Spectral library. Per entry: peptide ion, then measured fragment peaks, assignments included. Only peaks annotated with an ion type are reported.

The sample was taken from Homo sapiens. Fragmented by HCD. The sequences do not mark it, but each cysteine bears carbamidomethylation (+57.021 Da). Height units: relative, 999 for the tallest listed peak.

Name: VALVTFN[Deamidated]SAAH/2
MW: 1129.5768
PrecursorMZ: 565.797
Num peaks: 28
110.071 328 imm. H
120.081 665 imm. F
143.117 323 a_2
156.076 572 y_1
157.133 84 int AL-CO
171.112 985 b_2
173.128 110 int VT-CO
183.112 43 int VT-H2O
185.128 123 int AL
185.164 345 int LV-CO
201.123 210 int VT
213.160 181 int LV
227.114 220 y_2
274.102 43 int N[Deamidated]SA
284.196 593 b_3
298.149 77 y_3
355.270 37 a_4
383.263 71 b_4
385.183 227 y_4
415.193 66 y_8-H2O++
500.208 453 y_5
629.266 37 y_6-H2O
647.277 413 y_6
730.308 77 y_7-H2O
748.322 999 y_7
829.386 40 y_8-H2O
847.388 385 y_8
960.478 188 y_9
Estimated probability: 0.99

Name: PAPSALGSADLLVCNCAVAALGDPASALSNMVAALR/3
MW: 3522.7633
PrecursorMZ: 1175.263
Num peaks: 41
133.043 70 imm. C(cam)
141.102 80 a_2
169.097 119 b_2
171.112 76 int LG
175.119 303 y_1
238.120 74 int APS-H2O
242.150 89 int ALG
256.129 98 int APS
275.080 120 int CN
288.202 183 y_2
327.165 68 int APSA
346.118 65 int NCA
359.240 196 y_3
424.221 105 b_5
430.276 369 y_4
435.110 70 int CNC
506.146 110 int CNCA
529.345 157 y_5
537.303 225 b_6
594.318 69 b_7
650.855 230 y_13++
660.383 67 y_6
681.357 89 b_8
734.376 92 b_9-H2O
752.397 87 b_9
774.431 162 y_7
849.405 117 b_10-H2O
861.462 416 y_8
867.418 193 b_10
962.499 83 b_11-H2O
974.545 309 y_9
980.505 295 b_11
1045.584 206 y_10
1075.578 120 b_12-H2O
1093.588 413 b_12
1132.615 227 y_11
1192.656 535 b_13
1300.703 999 y_13
1415.728 209 y_14
1472.752 514 y_15
1585.834 97 y_16
Estimated probability: 0.98

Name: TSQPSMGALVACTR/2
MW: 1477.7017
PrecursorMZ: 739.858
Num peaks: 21
157.098 64 int PS-CO
161.092 55 a_2
171.077 93 b_2-H2O
175.120 80 y_1
185.092 108 int PS
259.140 30 y_2-NH3
299.136 100 b_3-H2O
317.146 31 b_3
373.155 47 int PSMG
418.187 32 y_3-H2O
436.199 48 y_3
507.235 173 y_4
606.304 120 y_5
719.390 149 y_6
790.425 71 y_7
847.446 364 y_8
978.485 175 y_9
1065.521 236 y_10
1144.552 31 y_11-H2O
1145.551 40 y_11-NH3
1162.572 999 y_11
Estimated probability: 0.99

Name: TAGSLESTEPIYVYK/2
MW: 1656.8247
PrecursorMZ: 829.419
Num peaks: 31
129.102 999 y_1-H2O
130.087 211 y_1-NH3
136.075 690 imm. Y
145.097 662 a_2
147.112 648 y_1
173.092 700 b_2
173.128 141 int SL-CO
183.113 157 int SL-H2O
183.149 216 int PI-CO
201.123 337 int SL
211.144 386 int PI
215.138 159 int LE-CO
217.081 120 int ES
230.114 212 b_3
240.133 123 int GSL-H2O
243.133 192 int LE
258.144 113 int GSL
299.135 593 b_4-H2O
310.176 692 y_2
317.146 373 b_4
374.206 492 int PIY
409.244 428 y_3
473.277 373 int PIYV
541.256 122 b_6-H2O
572.307 512 y_4
782.445 935 y_6
1012.523 194 y_8
1099.558 661 y_9
1210.583 125 y_10-H2O
1228.604 583 y_10
1485.735 125 y_13
Estimated probability: 0.99

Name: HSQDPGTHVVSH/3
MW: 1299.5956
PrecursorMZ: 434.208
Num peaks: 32
110.071 999 imm. H
138.066 12 y_1-H2O
155.081 64 int PG
156.076 318 y_1
197.103 20 a_2
209.139 35 int HV-CO
225.098 212 b_2
237.134 35 int HV
243.108 160 y_2
289.656 34 y_5++
331.122 17 int SQD
331.172 17 y_6-H2O++
336.201 10 int HVV
342.177 82 y_3
353.153 16 b_3
368.688 17 y_7++
393.186 52 int PGTH
395.201 16 int GTHV
408.212 72 y_8-H2O++
417.216 206 y_8++
421.678 12 b_8-H2O++
430.684 38 b_8++
441.244 76 y_4
450.171 105 b_4-H2O
468.183 269 b_4
480.225 11 b_9++
492.255 53 int PGTHV
578.299 50 y_5
591.325 19 int PGTHVV
705.293 35 b_7-H2O
723.302 16 b_7
736.369 16 y_7
Estimated probability: 0.90